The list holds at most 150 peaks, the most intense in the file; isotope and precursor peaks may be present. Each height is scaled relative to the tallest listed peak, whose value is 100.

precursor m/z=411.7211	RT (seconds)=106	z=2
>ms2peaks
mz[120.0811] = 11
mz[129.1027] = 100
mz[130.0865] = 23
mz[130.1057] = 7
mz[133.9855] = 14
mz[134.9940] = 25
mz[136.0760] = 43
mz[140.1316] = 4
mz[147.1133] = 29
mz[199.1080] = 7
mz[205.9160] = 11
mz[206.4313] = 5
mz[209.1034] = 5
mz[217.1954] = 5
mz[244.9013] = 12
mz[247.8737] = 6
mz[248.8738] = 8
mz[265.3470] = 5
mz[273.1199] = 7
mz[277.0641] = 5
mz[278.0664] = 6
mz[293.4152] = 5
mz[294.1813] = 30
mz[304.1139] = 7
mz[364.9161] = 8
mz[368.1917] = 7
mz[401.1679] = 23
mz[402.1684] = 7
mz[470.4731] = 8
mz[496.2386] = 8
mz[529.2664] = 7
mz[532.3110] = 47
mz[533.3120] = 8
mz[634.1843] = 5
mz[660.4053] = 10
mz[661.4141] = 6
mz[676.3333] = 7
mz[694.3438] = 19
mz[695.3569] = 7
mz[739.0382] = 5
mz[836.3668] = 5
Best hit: KPTSDFK (0.95)
Chemical formula: C37H59N9O12; Precursor error: -0.8 ppm; Bond coverage: 4 of 6; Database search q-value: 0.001; Neutral mass: 821.428 Da
Peak annotations: 120.0811 -> imm. F | 129.1027 -> y1-H2O+ | 130.0865 -> y1-NH3+ | 130.1057 -> y1-H2O+ 13C | 147.1133 -> y1+ | 199.1080 -> b4-NH3++ | 294.1813 -> y2+ | 304.1139 -> internal-TSD | 401.1679 -> internal-PTSD | 402.1684 -> internal-PTSD 13C | 496.2386 -> y4+ | 529.2664 -> b5+ | 676.3333 -> b6+ | 694.3438 -> y6+

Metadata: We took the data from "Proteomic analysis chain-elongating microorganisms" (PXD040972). Conditions of this sample: organism: Clostridium kluyveri-dominated enrichment culture; material: cell pellet; medium: mineral medium. The sample was digested using trypsin. Fragment spectra were generated by HCD and measured on Q Exactive.